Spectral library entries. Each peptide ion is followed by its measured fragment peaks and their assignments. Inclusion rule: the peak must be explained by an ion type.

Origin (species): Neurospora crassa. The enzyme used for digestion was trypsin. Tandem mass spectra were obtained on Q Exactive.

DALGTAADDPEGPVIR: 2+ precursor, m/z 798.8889
-----
(159.077,13) <a2>
(175.120,34) <y1>
(187.072,24) <b2>
(541.348,26) <y5>
(767.442,100) <y7>
(882.463,21) <y8>
(997.505,11) <y9>
(1068.533,11) <y10>
(1139.571,10) <y11>
-----
Match probability: 0.90

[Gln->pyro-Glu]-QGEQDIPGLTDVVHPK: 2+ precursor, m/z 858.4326
-----
(110.072,8) <immonium H>
(129.103,16) <y1-H2O>
(147.114,10) <y1>
(155.082,8) <internal-PG>
(235.120,10) <internal-HP>
(244.093,28) <internal-QD>
(244.166,25) <y2>
(270.108,7) <a3>
(298.104,28) <b3>
(315.130,13) <internal-GEQ>
(363.213,8) <y3-H2O>
(381.224,19) <y3>
(408.152,16) <b4-H2O>
(426.162,35) <b4>
(484.242,14) <internal-PGLTD>
(523.180,16) <b5-H2O>
(524.164,24) <b5-NH3>
(541.190,100) <b5>
(583.313,8) <internal-PGLTDV>
(965.551,9) <y9>
(1062.596,71) <y10>
-----
Match probability: 0.99

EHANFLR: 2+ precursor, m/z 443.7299
-----
(110.072,89) <immonium H>
(112.088,11) <immonium R-NH3>
(158.093,24) <y1-NH3>
(175.120,100) <y1>
(249.099,49) <b2-H2O>
(267.110,25) <b2>
(271.177,15) <y2-NH3>
(333.156,13) <internal-ANF>
(549.315,26) <y4>
(620.354,79) <y5>
-----
Match probability: 0.90

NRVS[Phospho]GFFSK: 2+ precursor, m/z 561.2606
-----
(112.087,6) <immonium R-NH3>
(120.081,100) <immonium F>
(129.103,64) <y1-H2O>
(130.087,35) <y1-NH3>
(147.113,40) <y1>
(216.135,19) <y2-H2O>
(234.145,46) <y2>
(254.125,13) <b2-NH3>
(271.151,13) <b2>
(381.214,10) <y3>
(439.243,12) <b4-H3PO4>
(496.263,12) <b5-H3PO4>
(512.273,37) <p-H3PO4^2>
(643.331,39) <b6-H3PO4>
(741.316,6) <b6>
(790.400,18) <b7-H3PO4>
(877.433,7) <b8-H3PO4>
-----
Match probability: 0.99

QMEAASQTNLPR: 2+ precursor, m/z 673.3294
-----
(101.072,18) <a1>
(102.056,29) <immonium E>
(175.119,56) <y1>
(201.087,18) <internal-EA>
(232.112,33) <a2>
(242.096,40) <b2-H2O>
(243.080,40) <b2-NH3>
(255.146,22) <y2-NH3>
(260.107,13) <b2>
(272.172,59) <y2>
(371.139,18) <b3-H2O>
(372.123,56) <b3-NH3>
(385.257,13) <y3>
(389.151,13) <b3>
(443.160,27) <b4-NH3>
(499.297,15) <y4>
(600.348,34) <y5>
(664.328,24) <p-H2O^2>
(728.403,22) <y6>
(815.438,100) <y7>
(886.476,61) <y8>
(957.511,56) <y9>
(1086.557,65) <y10>
-----
Match probability: 0.99